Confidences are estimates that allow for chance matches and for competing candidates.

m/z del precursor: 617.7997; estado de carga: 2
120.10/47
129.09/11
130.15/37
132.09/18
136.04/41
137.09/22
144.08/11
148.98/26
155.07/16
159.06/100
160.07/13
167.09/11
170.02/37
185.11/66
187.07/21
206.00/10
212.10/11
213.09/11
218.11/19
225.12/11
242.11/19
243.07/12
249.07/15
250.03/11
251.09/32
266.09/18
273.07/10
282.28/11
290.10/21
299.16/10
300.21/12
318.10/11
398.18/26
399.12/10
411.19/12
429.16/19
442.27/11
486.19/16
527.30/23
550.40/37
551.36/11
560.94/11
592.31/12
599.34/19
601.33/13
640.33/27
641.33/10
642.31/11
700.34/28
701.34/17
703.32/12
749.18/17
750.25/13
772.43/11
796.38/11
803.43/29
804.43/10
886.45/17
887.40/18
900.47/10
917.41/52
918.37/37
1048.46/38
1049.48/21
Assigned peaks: 136.04 imm(Y) | 167.09 y1-18 | 185.11 y1 | 290.10 a2 | 299.16 y2 | 318.10 b2 | 398.18 y3 | 527.30 y4 | 640.33 y5 | 641.33 y5 isotope | 803.43 y6 | 804.43 y6 isotope | 917.41 y7 | 918.37 y7 isotope | 1048.46 y8 | 1049.48 y8 isotope
Proposed peptides:
1. WMNYLEVNR[Label:13C(6)15N(4)] (0.99)
Elemental formula: C49[13C]6H81N11[15N]4O15S; Monoisotopic mass: 1233.5840 Da; Explained intensity: 33%; Measured neutral mass: 1233.585 Da

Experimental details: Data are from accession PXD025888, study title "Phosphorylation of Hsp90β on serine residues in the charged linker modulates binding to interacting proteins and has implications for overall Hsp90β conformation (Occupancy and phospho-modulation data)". The sample was taken from Homo sapiens. What were the spectra measured on? Orbitrap Fusion. Fragment tolerance: 0.5 m/z.